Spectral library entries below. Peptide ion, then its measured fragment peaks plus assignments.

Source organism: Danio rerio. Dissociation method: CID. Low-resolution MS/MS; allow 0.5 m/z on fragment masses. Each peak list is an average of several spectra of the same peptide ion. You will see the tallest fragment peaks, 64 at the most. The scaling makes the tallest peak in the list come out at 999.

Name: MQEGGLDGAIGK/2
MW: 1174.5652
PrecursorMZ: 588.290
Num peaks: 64
260.0 77 b(2)
280.2 45
281.0 103 y(6)^2
299.0 89
371.2 36
389.2 62 b(3)
400.2 37
418.2 81 a(4)
427.4 39
428.2 51
446.2 83 b(4)
486.2 34 b(5)-NH3
502.2 34
503.2 238 b(5)
504.2 80 b(5) M+1
505.2 38
542.2 40 y(6)-H2O
543.2 37
543.8 38
544.2 36
552.8 39
557.8 42
560.2 78 y(6)
564.8 36
570.2 108
570.8 186
571.2 102
571.8 64
577.4 48
579.2 999 precursor-H2O^2
579.8 899
580.2 357
580.8 97
581.2 46
581.8 58
582.4 59
583.6 45
616.4 135 b(6)
617.4 35 b(6) M+1
630.4 32
655.2 46
656.2 41
673.4 175 y(7)
674.4 66 y(7) M+1
730.4 399 y(8)
731.4 165
732.4 43
787.4 35 y(9)
788.4 52 b(8)
877.4 96
878.4 40
879.4 34
898.4 49 y(10)-H2O
899.4 38
916.4 99 y(10)
917.4 74 y(10) M+1
918.6 38
934.4 48
935.6 36
1011.4 44 b(11)-H2O
1012.4 34
1021.6 39
1022.6 33
1029.4 78 b(11)
P(correct): 99%